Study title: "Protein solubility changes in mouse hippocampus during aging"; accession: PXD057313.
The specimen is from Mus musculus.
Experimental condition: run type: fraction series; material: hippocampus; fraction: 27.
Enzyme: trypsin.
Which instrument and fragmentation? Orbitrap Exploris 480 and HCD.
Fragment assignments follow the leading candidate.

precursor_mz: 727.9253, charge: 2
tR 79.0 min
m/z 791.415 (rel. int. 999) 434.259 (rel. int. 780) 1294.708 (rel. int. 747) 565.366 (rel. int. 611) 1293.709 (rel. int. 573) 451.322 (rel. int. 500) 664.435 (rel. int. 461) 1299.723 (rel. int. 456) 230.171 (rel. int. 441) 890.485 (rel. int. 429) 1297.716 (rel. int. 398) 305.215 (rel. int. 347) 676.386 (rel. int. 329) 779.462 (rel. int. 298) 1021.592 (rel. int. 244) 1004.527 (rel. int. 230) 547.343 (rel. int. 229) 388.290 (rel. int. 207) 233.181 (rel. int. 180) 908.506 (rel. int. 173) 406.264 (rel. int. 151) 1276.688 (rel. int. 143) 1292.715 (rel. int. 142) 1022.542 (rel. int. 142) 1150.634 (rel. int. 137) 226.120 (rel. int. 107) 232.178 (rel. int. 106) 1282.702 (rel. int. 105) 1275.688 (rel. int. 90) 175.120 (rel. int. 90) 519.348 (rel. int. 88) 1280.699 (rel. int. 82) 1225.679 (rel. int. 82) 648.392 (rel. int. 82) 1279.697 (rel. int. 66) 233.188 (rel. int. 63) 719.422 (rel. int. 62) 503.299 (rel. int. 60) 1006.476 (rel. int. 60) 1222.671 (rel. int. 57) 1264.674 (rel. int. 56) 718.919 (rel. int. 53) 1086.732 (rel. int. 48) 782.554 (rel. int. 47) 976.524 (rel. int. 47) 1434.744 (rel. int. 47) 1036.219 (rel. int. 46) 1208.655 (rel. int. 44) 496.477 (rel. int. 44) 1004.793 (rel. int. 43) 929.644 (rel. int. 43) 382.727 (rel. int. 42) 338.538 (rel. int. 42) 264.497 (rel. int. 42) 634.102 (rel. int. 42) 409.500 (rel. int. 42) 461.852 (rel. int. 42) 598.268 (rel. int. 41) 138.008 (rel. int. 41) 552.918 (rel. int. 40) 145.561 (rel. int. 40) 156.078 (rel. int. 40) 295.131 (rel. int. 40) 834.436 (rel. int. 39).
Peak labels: 451.322 -> y1, 565.366 -> y2, 664.435 -> y3, 779.462 -> y4, 908.506 -> y5, 1021.592 -> y6, 434.259 -> b1, 547.343 -> b2, 676.386 -> b3, 791.415 -> b4, 890.485 -> b5, 1004.527 -> b6, 406.264 -> a1, 519.348 -> a2, 648.392 -> a3, 718.919 -> precursor-H2O^2, 305.215 -> tag ion, 719.422 -> precursor-H2O^2 13C
First choice: [TMTpro]-ELEDVNK[TMTpro]
Reliability: 0.99
Alternatives: n/a
Modifications: a TMTpro tag on the N-terminus and a TMTpro tag on K7; Formula: C51[13C]14H109N11[15N]4O21; Calculated mass: 1453.8274 Da; Error: +6.0 ppm; Backbone bonds with an ion: 6 of 6; Source protein: 3',5'-cyclic-AMP phosphodiesterase 4D (Pde4d, Q01063); Protein positions: 336-342; Species: Mus musculus; Measured neutral mass: 1453.836 Da; Order not fixed by the main ion series: none